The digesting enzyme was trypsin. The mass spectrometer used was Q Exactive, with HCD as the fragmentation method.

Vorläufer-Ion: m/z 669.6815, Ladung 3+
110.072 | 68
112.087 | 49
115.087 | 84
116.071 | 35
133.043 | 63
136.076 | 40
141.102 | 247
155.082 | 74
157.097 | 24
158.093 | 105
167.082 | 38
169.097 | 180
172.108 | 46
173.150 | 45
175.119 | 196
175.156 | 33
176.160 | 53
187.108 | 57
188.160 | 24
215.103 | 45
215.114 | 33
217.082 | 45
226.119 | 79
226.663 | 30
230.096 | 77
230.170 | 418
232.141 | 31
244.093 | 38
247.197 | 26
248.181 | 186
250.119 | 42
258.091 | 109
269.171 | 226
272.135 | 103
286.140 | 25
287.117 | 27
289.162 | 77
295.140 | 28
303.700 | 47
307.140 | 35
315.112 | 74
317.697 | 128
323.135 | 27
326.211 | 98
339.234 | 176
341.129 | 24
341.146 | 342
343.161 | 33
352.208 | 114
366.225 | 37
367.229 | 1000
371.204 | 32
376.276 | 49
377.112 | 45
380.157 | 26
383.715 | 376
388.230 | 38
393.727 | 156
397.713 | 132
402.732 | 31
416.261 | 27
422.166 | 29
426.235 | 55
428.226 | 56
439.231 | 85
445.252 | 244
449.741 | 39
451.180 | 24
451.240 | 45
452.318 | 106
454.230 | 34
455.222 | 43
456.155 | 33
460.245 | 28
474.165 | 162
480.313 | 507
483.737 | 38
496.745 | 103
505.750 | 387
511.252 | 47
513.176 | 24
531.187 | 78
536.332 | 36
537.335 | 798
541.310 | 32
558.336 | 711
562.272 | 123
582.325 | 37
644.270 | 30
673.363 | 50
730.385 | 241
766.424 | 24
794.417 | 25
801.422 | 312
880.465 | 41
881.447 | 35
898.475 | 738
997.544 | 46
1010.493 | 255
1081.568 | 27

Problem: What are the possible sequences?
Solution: (+229.16)-HIGPC(+57.02)TDVPAGDIGVGGR (confidence 0.99)

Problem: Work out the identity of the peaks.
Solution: 110.07 immonium H | 112.09 immonium R-NH3 | 133.04 immonium C(cam) | 141.10 int. PA-CO | 155.08 int. GP | 157.10 int. GV | 158.09 y1-NH3 | 169.10 int. PA | 175.12 y1 | 187.11 int. DV-CO | 215.10 int. DV | 215.11 y2-NH3 | 217.08 int. TD | 226.12 int. PAG | 230.10 int. PC(+57.02)-CO | 230.17 tag ion | 232.14 y2 | 244.09 int. AGD | 258.09 int. PC(+57.02) | 269.17 b3++ | 272.14 y3-NH3 | 286.14 int. GDI | 289.16 y3 | 315.11 int. GPC(+57.02) | 317.70 b4++ | 339.23 a1 | 341.15 int. PAGD | 343.16 int. GDIG | 367.23 b1 | 371.20 y4-NH3 | 377.11 int. C(+57.02)TD | 388.23 y4 | 397.71 b5++ | 428.23 y5-NH3 | 439.23 b6-H2O++ | 445.25 y5 | 449.74 y10++ | 452.32 a2 | 454.23 int. PAGDI | 474.17 int. PC(+57.02)TD | 480.31 b2 | 496.75 b7-H2O++ | 505.75 b7++ | 511.25 int. PAGDIG | 537.34 b3 | 541.31 y6-NH3 | 558.34 y6 | 673.36 y7 | 730.39 y8 | 766.42 a5 | 794.42 b5 | 801.42 y9 | 880.47 y10-H2O | 881.45 y10-NH3 | 898.48 y10 | 997.54 y11 | 1010.49 b7

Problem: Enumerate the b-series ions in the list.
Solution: b1, b2, b3, b4, b5 and b7.